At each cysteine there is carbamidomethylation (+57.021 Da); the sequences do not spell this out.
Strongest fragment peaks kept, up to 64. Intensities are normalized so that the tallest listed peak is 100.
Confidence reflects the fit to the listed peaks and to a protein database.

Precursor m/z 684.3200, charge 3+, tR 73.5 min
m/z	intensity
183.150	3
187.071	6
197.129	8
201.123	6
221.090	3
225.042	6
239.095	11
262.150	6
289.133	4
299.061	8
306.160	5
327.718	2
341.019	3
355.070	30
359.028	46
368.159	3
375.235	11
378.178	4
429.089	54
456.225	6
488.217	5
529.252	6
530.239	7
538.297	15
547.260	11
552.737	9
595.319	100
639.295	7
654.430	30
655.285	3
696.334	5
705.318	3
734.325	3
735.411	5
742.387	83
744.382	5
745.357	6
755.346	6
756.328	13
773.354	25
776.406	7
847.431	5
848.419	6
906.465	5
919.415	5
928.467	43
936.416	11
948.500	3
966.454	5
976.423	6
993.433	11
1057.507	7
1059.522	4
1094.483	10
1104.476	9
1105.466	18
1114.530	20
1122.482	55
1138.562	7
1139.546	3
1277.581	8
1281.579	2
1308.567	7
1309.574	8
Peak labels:
  262.15 y2 +SR
  375.24 y3 +L
  538.30 y4 +Y
  595.32 y5 +G
  742.39 y6 +F
  928.47 y7 +W
  1057.51 y8 +E
  529.25 y8^2+
  1114.53 y9 +G
  1277.58 y10 +Y
  639.30 y10^2+
  547.26 b4
  773.35 b6 +PE
  936.42 b7 +Y
  993.43 b8 +G
  1122.48 b9 +E
  1308.57 b10 +W
  456.23 y7-17^2+
  530.24 b4-17
  755.35 b6-18
  756.33 b6-17
  378.18 b6-18^2+
  976.42 b8-17
  488.22 b8-18^2+
  1104.48 b9-18
  1105.47 b9-17
  552.74 b9-18^2+
  745.36 a6
  1094.48 a9
  187.07 int. GE
  201.12 int. LS
  221.09 int. YG
  368.16 int. FGY
  1309.57 b10 isotope
Best candidate: QFRDPEYGEWFGYLSR with an M+1 precursor (probable)
Modified residues: none | Monoisotopic mass: 2048.9381 Da | Protein match: N-acylglucosamine 2-epimerase (RENBP, P51606) | Protein positions: 359-374

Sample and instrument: The analysed material came from Homo sapiens. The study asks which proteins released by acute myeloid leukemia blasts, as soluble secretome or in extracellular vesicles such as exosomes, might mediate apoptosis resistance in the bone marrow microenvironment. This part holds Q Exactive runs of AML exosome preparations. Sample conditions: material: exosomes (extracellular vesicles) from AML blasts; clinical group: acute myeloid leukemia; method: LC-MS/MS, Q Exactive. Proteins were proteolysed with trypsin. Peptide fragmentation: HCD.